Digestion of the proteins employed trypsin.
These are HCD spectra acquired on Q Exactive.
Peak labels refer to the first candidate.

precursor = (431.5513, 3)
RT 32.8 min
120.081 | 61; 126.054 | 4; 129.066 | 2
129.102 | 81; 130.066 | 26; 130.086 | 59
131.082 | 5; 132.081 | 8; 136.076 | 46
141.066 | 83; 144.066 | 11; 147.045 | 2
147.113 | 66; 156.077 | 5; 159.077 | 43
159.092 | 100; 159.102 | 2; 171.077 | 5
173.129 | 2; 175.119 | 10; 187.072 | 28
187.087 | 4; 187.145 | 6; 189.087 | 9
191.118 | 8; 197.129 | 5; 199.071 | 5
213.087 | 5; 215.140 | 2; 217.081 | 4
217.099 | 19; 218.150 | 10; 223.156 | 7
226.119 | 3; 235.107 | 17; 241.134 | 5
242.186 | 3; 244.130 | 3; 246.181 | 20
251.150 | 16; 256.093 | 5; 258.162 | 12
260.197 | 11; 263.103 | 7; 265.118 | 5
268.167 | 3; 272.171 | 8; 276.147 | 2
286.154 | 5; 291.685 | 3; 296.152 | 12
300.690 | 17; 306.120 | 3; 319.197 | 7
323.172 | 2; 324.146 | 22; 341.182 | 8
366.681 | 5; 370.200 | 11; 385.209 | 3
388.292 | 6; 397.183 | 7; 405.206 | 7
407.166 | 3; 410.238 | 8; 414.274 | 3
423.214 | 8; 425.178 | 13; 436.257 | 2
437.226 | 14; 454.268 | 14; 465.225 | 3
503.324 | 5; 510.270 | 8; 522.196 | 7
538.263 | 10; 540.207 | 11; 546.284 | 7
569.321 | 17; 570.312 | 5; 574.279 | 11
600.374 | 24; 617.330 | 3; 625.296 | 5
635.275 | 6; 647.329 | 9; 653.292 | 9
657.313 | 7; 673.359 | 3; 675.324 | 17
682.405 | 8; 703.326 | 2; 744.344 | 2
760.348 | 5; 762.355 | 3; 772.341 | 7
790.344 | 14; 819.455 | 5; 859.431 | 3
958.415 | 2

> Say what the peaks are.
147.113	y1
246.181	y2
569.321	y4
682.405	y5
819.455	y6
410.238	y6(2+)
187.072	b2
129.102	y1-18
130.086	y1-17
159.077	a2
423.214	int(HWV)
425.178	int(TGEH)
159.092	imm(W)

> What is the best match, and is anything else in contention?
#1 ADTGEHIHWVK, probability 0.99

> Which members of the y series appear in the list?
y1, y2, y4, y5 and y6.

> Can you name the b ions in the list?
b2.